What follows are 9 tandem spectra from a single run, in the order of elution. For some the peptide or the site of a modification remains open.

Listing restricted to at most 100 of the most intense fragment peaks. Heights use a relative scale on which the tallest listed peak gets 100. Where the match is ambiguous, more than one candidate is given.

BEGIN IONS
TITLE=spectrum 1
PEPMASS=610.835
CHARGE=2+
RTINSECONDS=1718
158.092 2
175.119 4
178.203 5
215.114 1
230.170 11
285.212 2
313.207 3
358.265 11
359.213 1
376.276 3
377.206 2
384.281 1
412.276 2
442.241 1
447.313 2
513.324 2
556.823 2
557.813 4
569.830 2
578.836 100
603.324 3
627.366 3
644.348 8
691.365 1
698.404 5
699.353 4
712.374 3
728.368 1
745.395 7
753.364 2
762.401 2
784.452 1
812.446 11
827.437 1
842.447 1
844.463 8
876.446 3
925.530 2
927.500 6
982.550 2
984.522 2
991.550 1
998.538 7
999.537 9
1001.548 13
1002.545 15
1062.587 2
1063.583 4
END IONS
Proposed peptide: [TMT6plex]-M[Oxidation]VTGGANLGR
Match probability: 0.90
PTMs: a TMT 6/10/11-plex tag on the N-terminus and oxidation on M1
Calculated mass: 1219.6546 Da
Share of listed intensity explained: 62%
Cleavages seen: 7 of 9
Neutral mass: 1219.655 Da
Order not shown by the fragments: L8-G9
Fragment assignments: y1-NH3 158.092, y1 175.119, y2-NH3 215.114, intact tag 230.170, b1 377.206, b2-CH4SO 412.276, y4-NH3 442.241, b3-CH4SO 513.324, prec-CH4SO++ 578.836, b5-CH4SO 627.366, y7 644.348, b5 691.365, b6-CH4SO 698.404, y8-NH3 728.368, y8 745.395, b6 762.401, b7-CH4SO 812.446, y9-NH3 827.437, y9 844.463, b7 876.446, b8-CH4SO 925.530, b9-CH4SO 982.550

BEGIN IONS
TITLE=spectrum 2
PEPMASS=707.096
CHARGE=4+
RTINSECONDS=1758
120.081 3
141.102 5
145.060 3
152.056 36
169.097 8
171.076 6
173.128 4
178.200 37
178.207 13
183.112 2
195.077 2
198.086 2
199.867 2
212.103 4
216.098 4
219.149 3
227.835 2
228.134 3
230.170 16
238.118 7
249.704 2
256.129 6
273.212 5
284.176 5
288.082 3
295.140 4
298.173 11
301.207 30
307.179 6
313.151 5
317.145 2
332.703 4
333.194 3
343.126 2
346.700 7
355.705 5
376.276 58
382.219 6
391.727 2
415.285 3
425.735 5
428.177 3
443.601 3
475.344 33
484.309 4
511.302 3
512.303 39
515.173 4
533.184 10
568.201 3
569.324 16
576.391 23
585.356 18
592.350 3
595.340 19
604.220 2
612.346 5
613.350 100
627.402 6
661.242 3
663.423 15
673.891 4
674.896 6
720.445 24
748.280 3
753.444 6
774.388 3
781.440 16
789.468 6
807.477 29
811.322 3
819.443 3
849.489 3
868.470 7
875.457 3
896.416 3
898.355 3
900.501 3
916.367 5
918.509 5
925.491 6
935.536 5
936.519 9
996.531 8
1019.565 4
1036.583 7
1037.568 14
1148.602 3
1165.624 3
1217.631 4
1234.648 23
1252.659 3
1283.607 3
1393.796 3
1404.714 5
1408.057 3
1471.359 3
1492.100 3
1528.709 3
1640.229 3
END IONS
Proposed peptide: [TMT6plex]-APNTPASGAN[Deamidated]GDGSM[Oxidation]SQTQSGSTVK[TMT6plex]
Match probability: 0.55
Next best: [TMT6plex]-APNTPASGANGDGSM[Oxidation]SQTQ[Deamidated]SGSTVK[TMT6plex] (confidence 0.35); [TMT6plex]-APNTPASGANGDGSM[Oxidation]SQ[Deamidated]TQSGSTVK[TMT6plex] (confidence 0.10)
Organism: Achromobacter lyticus
Neutral mass: 2824.355 Da
Fragment assignments (first sequence): internal PA-CO 141.102, internal SG 145.060, internal PA 169.097, internal NT-H2O 198.086, internal PN 212.103, internal NT 216.098, intact tag 230.170, internal PAS-H2O 238.118, internal PAS 256.129, a1 273.212, internal N[Deamidated]GD 288.082, internal PNT-H2O 295.140, b1 301.207, internal PNT 313.151, internal SQT 317.145, y1 376.276, y2 475.344, a3 484.309, b3 512.303, y3 576.391, a4 585.356, b4-H2O 595.340, b4 613.350, y4 663.423, y5 720.445, a6 753.444, b6 781.440, y6-H2O 789.468, y6 807.477, b7 868.470, y7-NH3 918.509, b8 925.491, y7 935.536, b9 996.531, y8-NH3 1019.565, y8 1036.583, y10-NH3 1234.648, b12 1283.607

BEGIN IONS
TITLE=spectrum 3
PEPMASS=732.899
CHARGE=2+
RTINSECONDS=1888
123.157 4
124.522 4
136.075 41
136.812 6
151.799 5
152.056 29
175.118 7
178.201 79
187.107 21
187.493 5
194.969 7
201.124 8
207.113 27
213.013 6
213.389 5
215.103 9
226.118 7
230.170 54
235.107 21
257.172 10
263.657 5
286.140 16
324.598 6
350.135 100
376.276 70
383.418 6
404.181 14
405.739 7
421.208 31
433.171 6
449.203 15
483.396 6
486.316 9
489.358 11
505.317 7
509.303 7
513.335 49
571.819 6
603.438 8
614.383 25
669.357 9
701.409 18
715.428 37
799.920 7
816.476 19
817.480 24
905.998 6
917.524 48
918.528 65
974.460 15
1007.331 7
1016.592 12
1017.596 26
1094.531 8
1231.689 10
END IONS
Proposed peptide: YADVVTTTTHK[TMT6plex]
Match probability: 0.99
PTMs: a TMT 6/10/11-plex tag on K11
Calculated mass: 1463.7823 Da
Share of listed intensity explained: 57%
Cleavages seen: 9 of 10
Organism: Mus musculus
Neutral mass: 1463.783 Da
Order not shown by the fragments: Y1-A2
Fragment assignments: immonium Y 136.075, internal DV-CO 187.107, internal VT 201.124, a2 207.113, internal DV 215.103, intact tag 230.170, b2 235.107, internal ADV 286.140, b3 350.135, y1 376.276, a4 421.208, b4 449.203, y2 513.335, y3 614.383, y4 715.428, y5 816.476, y6 917.524, y7 1016.592

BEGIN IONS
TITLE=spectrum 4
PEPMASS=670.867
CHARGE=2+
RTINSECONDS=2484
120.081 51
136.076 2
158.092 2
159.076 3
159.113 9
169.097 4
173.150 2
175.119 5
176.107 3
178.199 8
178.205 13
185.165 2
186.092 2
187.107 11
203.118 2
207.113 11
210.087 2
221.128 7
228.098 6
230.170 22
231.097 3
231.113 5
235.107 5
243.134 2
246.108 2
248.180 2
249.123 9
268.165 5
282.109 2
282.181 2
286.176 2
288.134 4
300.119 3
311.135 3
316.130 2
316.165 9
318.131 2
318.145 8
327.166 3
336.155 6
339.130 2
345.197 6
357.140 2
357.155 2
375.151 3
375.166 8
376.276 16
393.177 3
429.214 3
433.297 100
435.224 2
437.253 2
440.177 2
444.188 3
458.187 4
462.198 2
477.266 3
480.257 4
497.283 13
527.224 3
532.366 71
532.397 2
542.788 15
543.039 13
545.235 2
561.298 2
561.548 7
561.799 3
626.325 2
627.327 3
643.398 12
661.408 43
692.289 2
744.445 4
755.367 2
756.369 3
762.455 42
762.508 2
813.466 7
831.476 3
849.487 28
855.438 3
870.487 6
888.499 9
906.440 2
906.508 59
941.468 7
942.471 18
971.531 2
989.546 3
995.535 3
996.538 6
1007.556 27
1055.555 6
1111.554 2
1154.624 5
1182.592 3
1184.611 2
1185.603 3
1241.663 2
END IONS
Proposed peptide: VSFTGSTEVGK[TMT6plex]
Match probability: 0.99
PTMs: a TMT 6/10/11-plex tag on K11
Calculated mass: 1339.7186 Da
Share of listed intensity explained: 70%
Cleavages seen: 10 of 10
Organism: Mus musculus
Neutral mass: 1339.719 Da
Order not shown by the fragments: none
Fragment assignments: immonium F 120.081, internal TG 159.076, a2 159.113, b2-H2O 169.097, b2 187.107, internal SF-CO 207.113, internal FT-CO 221.128, internal TGS-H2O 228.098, intact tag 230.170, internal TE 231.097, internal FT-H2O 231.113, internal SF 235.107, internal TGS 246.108, internal FT 249.123, internal STE-H2O 300.119, b3-H2O 316.165, internal STE 318.131, internal SFT-H2O 318.145, internal SFT 336.155, internal GSTE 375.151, y1 376.276, internal SFTG 393.177, y2 433.297, b4 435.224, y3 532.366, y4-H2O 643.398, y4 661.408, y5-H2O 744.445, y5 762.455, y6-H2O 831.476, y6 849.487, y7-H2O 888.499, y7 906.508, y8-H2O 989.546, y8 1007.556, y9 1154.624, y10 1241.663

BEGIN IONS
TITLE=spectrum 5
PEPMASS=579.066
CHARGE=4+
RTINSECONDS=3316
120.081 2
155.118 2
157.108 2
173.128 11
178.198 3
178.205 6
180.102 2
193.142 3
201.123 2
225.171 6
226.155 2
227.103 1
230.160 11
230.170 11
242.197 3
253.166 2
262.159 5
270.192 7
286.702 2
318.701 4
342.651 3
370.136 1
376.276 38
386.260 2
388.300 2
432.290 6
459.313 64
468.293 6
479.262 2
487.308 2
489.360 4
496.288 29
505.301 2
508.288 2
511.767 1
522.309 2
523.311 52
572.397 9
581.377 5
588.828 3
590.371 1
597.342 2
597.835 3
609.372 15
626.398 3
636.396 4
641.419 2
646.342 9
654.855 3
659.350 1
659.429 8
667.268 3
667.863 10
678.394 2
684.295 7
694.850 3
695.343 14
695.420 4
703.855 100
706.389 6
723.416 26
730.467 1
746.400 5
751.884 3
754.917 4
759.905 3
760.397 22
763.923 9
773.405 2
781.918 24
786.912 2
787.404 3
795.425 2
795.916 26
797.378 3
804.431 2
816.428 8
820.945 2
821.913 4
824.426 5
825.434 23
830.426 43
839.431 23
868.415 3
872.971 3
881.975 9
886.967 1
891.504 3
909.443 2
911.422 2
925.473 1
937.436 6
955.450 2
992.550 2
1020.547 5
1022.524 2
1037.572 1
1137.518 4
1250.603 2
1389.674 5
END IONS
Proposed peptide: RLPELNPAERDDLASIM[Oxidation]K[TMT6plex]
Match probability: 0.99
PTMs: oxidation on M17 and a TMT 6/10/11-plex tag on K18
Calculated mass: 2312.2361 Da
Share of listed intensity explained: 74%
Cleavages seen: 14 of 17
Organism: Mus musculus
Neutral mass: 2312.235 Da
Order not shown by the fragments: R1-L2, P3-E4, P7-A8
Fragment assignments: internal SI-CO 173.128, internal SI 201.123, internal PE 227.103, y2-CH4SO++ 230.160, intact tag 230.170, a2 242.197, b2-NH3 253.166, y2++ 262.159, b2 270.192, y3-CH4SO++ 286.702, y3++ 318.701, y1 376.276, y2-CH4SO 459.313, a4 468.293, b4-NH3 479.262, b4 496.288, y2-H2O 505.301, y16++++ 511.767, y2 523.311, y3-CH4SO 572.397, a5 581.377, b10++ 588.828, b5 609.372, y3 636.396, b11++ 646.342, y4-CH4SO 659.429, internal PAERDD 684.295, b12-H2O++ 694.850, b12-NH3++ 695.343, a6 695.420, b12++ 703.855, b6-NH3 706.389, b6 723.416, y5-CH4SO 730.467, b13-NH3++ 751.884, b13++ 760.397, b14-H2O++ 786.912, b14-NH3++ 787.404, b14++ 795.916, b15-H2O++ 830.426, b15++ 839.431, b16-H2O++ 886.967, b8 891.504, a9 992.550, b9 1020.547, y16++ 1022.524, b12-NH3 1389.674

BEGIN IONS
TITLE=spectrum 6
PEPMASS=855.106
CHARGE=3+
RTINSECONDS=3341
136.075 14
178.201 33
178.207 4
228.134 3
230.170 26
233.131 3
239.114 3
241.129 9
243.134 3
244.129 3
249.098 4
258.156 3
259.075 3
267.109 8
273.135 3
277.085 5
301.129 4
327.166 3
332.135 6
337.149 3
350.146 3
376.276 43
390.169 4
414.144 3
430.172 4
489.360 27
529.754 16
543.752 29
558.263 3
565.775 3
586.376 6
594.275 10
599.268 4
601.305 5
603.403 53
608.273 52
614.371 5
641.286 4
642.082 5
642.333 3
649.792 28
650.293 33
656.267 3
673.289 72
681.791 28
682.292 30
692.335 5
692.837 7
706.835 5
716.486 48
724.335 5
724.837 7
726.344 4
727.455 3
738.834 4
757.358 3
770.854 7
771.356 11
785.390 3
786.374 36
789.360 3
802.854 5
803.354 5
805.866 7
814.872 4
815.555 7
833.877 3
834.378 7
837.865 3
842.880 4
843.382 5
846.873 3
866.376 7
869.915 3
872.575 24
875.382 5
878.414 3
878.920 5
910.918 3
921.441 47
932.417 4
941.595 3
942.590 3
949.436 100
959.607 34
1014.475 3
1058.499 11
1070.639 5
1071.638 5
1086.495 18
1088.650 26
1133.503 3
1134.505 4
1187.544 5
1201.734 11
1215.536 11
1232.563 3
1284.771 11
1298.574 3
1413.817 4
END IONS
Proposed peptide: TREGNDLYHEM[Oxidation]IESGVINLK[TMT6plex]
Match probability: 0.99
PTMs: oxidation on M11 and a TMT 6/10/11-plex tag on K20
Calculated mass: 2562.2951 Da
Share of listed intensity explained: 74%
Cleavages seen: 16 of 19
Organism: Mus musculus
Neutral mass: 2562.296 Da
Order not shown by the fragments: T1-R2, E3-N5
Fragment assignments: immonium Y 136.075, internal IN 228.134, intact tag 230.170, internal HE-CO 239.114, b2-NH3 241.129, internal IE 243.134, internal SGV 244.129, internal HE-H2O 249.098, b2 258.156, internal EM[Oxidation]-H2O 259.075, internal HE 267.109, internal YH-CO 273.135, internal EM[Oxidation] 277.085, internal YH 301.129, b6++ 337.149, y1 376.276, internal EM[Oxidation]I 390.169, internal HEM[Oxidation] 414.144, internal YHE 430.172, y2 489.360, b9++ 543.752, b5 558.263, y3-NH3 586.376, b10-H2O++ 599.268, y3 603.403, b10++ 608.273, b6-NH3 656.267, b6 673.289, b11++ 681.791, b11++ M+1 682.292, y4 716.486, b7 786.374, b13++ 802.854, b13++ M+1 803.354, y5 815.555, y6 872.575, a8 921.441, b8-NH3 932.417, y7-H2O 941.595, y7-NH3 942.590, b8 949.436, y7 959.607, a9 1058.499, y8-H2O 1070.639, y8-H2O M+1 1071.638, b9 1086.495, y8 1088.650, a10 1187.544, y9 1201.734, b10 1215.536, y10-CH4SO 1284.771, b11-CH4SO 1298.574, y11-CH4SO 1413.817

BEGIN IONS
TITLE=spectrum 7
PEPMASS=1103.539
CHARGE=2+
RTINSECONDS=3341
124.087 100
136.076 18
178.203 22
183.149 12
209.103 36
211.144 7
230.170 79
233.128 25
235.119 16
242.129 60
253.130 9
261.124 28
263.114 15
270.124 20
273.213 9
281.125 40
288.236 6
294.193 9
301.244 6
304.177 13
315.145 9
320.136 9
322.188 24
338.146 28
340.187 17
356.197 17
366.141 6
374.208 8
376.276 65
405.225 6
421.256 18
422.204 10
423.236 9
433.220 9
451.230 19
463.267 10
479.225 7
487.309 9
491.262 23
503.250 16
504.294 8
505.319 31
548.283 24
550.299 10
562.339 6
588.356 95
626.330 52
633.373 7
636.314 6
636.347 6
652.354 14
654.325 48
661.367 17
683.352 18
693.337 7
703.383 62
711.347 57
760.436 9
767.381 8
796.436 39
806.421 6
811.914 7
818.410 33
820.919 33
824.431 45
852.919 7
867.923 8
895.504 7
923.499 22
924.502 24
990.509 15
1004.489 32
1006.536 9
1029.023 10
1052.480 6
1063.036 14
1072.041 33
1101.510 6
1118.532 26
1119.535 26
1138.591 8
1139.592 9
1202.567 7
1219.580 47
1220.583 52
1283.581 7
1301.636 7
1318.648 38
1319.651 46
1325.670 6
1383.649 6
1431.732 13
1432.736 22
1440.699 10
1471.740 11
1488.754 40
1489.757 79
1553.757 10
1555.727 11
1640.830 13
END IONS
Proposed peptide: YPIEHGIITNWDDM[Oxidation]EK[TMT6plex]
Match probability: 0.99
PTMs: oxidation on M14 and a TMT 6/10/11-plex tag on K16
Calculated mass: 2205.0615 Da
Share of listed intensity explained: 40%
Cleavages seen: 9 of 15
Neutral mass: 2205.063 Da
Order not shown by the fragments: Y1-P2, H5-I8, T9-N10, W11-D12
Fragment assignments: immonium Y 136.076, intact tag 230.170, a2 233.128, b2 261.124, b3-H2O 356.197, b3 374.208, y1 376.276, y2-H2O 487.309, b4 503.250, y2 505.319, y3-CH4SO 588.356, y3 652.354, b11-NH3++ 654.325, y4-CH4SO 703.383, b12-H2O++ 711.347, y4 767.381, y5-CH4SO 818.410, a8 895.504, b8 923.499, b8 M+1 924.502, y6-CH4SO 1004.489, b9-H2O 1006.536, y7-CH4SO 1118.532, y7-CH4SO M+1 1119.535, b10 1138.591, b10 M+1 1139.592, y8-CH4SO 1219.580, y8-CH4SO M+1 1220.583, y8 1283.581

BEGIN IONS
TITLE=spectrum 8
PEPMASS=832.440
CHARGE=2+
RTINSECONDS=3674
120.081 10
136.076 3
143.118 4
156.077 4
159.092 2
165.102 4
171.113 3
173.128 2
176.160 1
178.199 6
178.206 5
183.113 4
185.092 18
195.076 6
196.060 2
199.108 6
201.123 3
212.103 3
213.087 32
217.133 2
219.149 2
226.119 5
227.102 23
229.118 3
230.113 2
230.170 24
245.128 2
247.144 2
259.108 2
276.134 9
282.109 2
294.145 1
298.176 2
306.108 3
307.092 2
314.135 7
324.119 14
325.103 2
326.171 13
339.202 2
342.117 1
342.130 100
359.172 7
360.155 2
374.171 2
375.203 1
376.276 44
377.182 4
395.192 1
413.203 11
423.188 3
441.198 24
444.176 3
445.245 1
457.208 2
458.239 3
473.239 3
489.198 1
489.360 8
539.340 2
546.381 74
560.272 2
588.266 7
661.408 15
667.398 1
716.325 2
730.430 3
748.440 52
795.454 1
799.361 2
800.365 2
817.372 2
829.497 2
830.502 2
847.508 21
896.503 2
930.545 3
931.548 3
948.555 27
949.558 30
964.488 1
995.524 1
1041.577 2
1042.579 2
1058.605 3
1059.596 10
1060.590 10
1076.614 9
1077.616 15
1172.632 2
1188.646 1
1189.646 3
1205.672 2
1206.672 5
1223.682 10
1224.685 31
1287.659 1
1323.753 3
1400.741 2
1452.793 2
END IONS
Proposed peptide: DPEVFQTVSDGLK[TMT6plex]
Match probability: 0.99
PTMs: a TMT 6/10/11-plex tag on K13
Calculated mass: 1662.8668 Da
Share of listed intensity explained: 82%
Cleavages seen: 11 of 12
Organism: Mus musculus
Neutral mass: 1662.865 Da
Order not shown by the fragments: D1-P2
Fragment assignments: immonium F 120.081, internal GL-CO 143.118, internal GL 171.113, internal TV-CO 173.128, internal TV-H2O 183.113, a2 185.092, b2-H2O 195.076, internal PE-CO 199.108, internal TV 201.123, internal QT-H2O 212.103, b2 213.087, internal VF-CO 219.149, internal PE 227.102, internal EV 229.118, internal QT 230.113, intact tag 230.170, internal VF 247.144, internal FQ 276.134, a3 314.135, b3-H2O 324.119, internal PEV 326.171, b3 342.130, internal FQT-H2O 359.172, internal VFQ 375.203, y1 376.276, internal FQT 377.182, a4 413.203, b4-H2O 423.188, b4 441.198, internal PEVF 473.239, y2 489.360, y3 546.381, a5 560.272, b5 588.266, y4 661.408, b6 716.325, y5-H2O 730.430, y5 748.440, b7-H2O 799.361, b7 817.372, y6-H2O 829.497, y6 847.508, y7-H2O 930.545, y7-H2O M+1 931.548, y7 948.555, y7 M+1 949.558, y8-H2O 1058.605, y8-NH3 1059.596, y8-NH3 M+1 1060.590, y8 1076.614, y9-H2O 1205.672, y9 1223.682

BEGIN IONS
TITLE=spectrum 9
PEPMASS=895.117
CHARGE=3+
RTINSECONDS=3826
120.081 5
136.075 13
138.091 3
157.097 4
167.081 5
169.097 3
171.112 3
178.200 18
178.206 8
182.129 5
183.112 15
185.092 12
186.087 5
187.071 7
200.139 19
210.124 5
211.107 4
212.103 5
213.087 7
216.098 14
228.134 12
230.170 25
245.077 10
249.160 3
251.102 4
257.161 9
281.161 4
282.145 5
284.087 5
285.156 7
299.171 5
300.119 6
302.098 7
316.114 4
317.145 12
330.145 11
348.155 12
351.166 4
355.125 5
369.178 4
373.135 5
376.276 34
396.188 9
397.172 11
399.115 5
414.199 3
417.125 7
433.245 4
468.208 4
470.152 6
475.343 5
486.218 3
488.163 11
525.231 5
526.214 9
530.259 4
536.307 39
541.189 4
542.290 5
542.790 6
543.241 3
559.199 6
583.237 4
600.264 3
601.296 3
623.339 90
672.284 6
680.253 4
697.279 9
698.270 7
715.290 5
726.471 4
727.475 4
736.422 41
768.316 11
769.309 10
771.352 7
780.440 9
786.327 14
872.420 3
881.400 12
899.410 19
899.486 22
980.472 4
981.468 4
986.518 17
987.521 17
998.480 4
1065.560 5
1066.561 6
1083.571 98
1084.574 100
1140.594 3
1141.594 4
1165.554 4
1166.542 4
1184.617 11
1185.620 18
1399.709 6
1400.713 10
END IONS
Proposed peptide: [TMT6plex]-ADEGDALVAGGVSQTPSYLSC[Carbamidomethyl]K[TMT6plex]
Match probability: 0.90
PTMs: a TMT 6/10/11-plex tag on the N-terminus, carbamidomethylation on C21 and a TMT 6/10/11-plex tag on K22
Calculated mass: 2682.3576 Da
Share of listed intensity explained: 56%
Cleavages seen: 9 of 21
Neutral mass: 2682.329 Da
Order not shown by the fragments: A1-V12, S13-Q14
Fragment assignments: immonium Y 136.075, internal AGG 186.087, internal VAG 228.134, intact tag 230.170, internal DEG-H2O 284.087, internal VAGG 285.156, internal DEG 302.098, internal SQT 317.145, internal PSY-H2O 330.145, internal PSY 348.155, internal EGDA 373.135, y1 376.276, internal SQTP 414.199, internal DEGD 417.125, y2 536.307, y7++ 542.290, y7++ M+1 542.790, y3 623.339, y4 736.422, y5 899.486, y6 986.518, y6 M+1 987.521, y7-H2O 1065.560, y7-H2O M+1 1066.561, y7 1083.571, y7 M+1 1084.574, y8 1184.617, y10 1399.709

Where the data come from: Organism of origin: Mus musculus. The sample: run type: fraction series; material: liver; genotype: Hlcs floxed; time: 24 h fasted; tmt mix: eGFP-injected control and iCre-injected Hlcs liver knockout; fraction: 19. Protease for the digest: trypsin. The peptide ions were fragmented by HCD; the mass spectrometer was Orbitrap Fusion Lumos.